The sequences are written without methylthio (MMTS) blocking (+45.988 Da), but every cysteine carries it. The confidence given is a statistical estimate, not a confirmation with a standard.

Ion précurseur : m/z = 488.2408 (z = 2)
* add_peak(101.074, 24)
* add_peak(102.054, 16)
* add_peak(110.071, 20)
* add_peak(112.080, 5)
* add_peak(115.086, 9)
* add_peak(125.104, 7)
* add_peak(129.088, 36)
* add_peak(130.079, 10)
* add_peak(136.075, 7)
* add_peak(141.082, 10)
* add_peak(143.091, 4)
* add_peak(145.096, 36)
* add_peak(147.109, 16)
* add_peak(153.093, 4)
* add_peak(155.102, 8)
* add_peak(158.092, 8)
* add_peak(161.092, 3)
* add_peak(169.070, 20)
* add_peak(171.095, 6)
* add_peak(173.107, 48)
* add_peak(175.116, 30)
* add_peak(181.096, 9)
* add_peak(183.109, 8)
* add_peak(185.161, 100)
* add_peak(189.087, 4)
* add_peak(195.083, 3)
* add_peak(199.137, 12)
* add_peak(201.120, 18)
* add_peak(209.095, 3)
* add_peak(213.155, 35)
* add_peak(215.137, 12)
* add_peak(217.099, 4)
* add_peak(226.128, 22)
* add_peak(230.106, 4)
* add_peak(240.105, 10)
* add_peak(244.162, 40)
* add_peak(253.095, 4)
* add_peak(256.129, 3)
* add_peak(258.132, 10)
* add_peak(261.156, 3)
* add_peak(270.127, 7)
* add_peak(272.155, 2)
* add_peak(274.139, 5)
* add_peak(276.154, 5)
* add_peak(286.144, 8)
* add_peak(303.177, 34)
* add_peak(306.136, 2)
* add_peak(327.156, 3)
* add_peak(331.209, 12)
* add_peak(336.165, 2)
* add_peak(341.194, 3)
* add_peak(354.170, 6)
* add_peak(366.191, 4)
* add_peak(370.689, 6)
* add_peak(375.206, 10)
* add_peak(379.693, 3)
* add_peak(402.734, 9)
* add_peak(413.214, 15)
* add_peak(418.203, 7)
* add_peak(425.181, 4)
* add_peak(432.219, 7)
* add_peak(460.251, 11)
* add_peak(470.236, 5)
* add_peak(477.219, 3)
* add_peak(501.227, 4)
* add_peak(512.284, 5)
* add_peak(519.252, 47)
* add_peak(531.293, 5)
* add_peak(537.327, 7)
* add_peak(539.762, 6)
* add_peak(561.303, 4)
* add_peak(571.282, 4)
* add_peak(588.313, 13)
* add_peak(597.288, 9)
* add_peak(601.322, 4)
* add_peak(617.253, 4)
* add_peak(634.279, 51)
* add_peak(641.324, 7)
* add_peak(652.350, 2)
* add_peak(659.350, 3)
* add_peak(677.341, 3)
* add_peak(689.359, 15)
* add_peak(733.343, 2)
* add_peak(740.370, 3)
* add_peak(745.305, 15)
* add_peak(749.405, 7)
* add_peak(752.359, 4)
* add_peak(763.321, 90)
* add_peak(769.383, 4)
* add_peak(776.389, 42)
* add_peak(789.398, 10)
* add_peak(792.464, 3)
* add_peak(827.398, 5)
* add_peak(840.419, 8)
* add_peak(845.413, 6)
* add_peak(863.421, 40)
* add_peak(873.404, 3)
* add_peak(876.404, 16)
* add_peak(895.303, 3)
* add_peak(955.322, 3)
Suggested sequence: TVDELDQR [90%]
PTMs: none | Theoretical neutral mass: 974.4669 Da | Error: +0.2 ppm | Share of listed intensity explained: 9% | Bonds covered: 5 of 7 | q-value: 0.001 | Species: Gallus gallus | Order taken from the database: T1-V2, D3-E4
Assignments:
102.054,imm(E)
158.092,y(1)-NH3
175.116,y(1)
201.120,b(2)
303.177,y(2)
418.203,y(3)
531.293,y(4)

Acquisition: Derived from Gallus gallus. Sample details: strain: specific-pathogen-free White Leghorn; material: spleen; time: 4 days post-infection. Enzymatic digestion was performed using trypsin. What were the spectra measured on? Q Exactive.